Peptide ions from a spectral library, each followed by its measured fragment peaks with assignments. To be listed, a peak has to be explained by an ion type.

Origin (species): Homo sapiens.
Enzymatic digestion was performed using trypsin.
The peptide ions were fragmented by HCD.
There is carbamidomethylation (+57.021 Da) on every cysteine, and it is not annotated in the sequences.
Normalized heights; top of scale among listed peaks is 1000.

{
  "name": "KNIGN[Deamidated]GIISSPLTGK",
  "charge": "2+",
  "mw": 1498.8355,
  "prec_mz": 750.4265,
  "mass_to_charge": [129.10,130.09,147.11,186.12,200.14,204.13,226.12,228.14,243.15,287.17,305.18,312.19,338.22,339.20,356.23,413.25,511.26,515.32,528.28,602.35,689.38,698.39,741.43,741.92,794.45,802.47,811.47,967.53,972.58,985.53,1087.60,1144.62,1195.67,1257.70,1258.71,1371.76],
  "height": [1000,89,262,81,156,352,185,114,159,46,441,46,113,121,219,47,89,515,398,169,300,152,149,266,35,263,142,49,376,116,100,363,115,143,162,181],
  "assignment": ["y1-H2O","y1-NH3","y1","y2-H2O","internal-NI-CO","y2","b2-NH3","internal-NI","b2","y3-H2O","y3","internal-PLT","b3-H2O","b3-NH3","b3","b4","b5-NH3","y5","b5","y6","y7","b7","precursor-H2O^2","precursor-H2O^2 13C","b8-NH3","y8","b8","b10-H2O","y10","b10","y11","y12","b12","y13","y13 13C","y14"]
}
Match probability: 99%

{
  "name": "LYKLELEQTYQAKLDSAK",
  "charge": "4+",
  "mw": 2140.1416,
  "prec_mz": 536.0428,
  "mass_to_charge": [101.07,102.06,129.10,130.09,136.08,147.11,200.14,201.12,218.15,249.16,305.18,405.25,420.21,422.23,512.27,515.28,533.29,562.80,617.82,618.32,629.37,647.38,661.39,732.42,843.46,860.48,1023.55,1124.59],
  "height": [142,183,1000,201,818,273,59,77,59,162,166,47,79,54,67,50,144,57,60,110,49,79,92,216,84,105,86,47],
  "assignment": ["imm(Q)","imm(E)","y1-H2O","y1-NH3","imm(Y)","y1","y2-H2O","y2-NH3","y2","a2","y3","b3","y4","y8-NH3^2","y9^2","y5-H2O","y5","y10^2","y11-H2O^2","y11-NH3^2","b5-H2O","b5","y6","y7","y8-NH3","y8","y9","y10"]
}
Match probability: 99%

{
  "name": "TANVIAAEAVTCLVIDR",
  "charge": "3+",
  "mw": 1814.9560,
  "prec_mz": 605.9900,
  "mass_to_charge": [133.04,145.10,173.09,175.12,243.14,272.12,285.16,287.13,290.15,358.21,373.19,386.20,403.23,502.30,615.38,775.41,841.43,876.46,975.52],
  "height": [96,374,331,1000,86,104,90,361,234,92,106,445,654,757,736,541,104,992,205],
  "assignment": ["imm(C(cam))","a2","b2","y1","y4-NH3^2","internal-AAE","internal-ANV","b3","y2","a4","internal-CLV","b4","y3","y4","y5","y6","b9","y7","y8"]
}
Match probability: 99%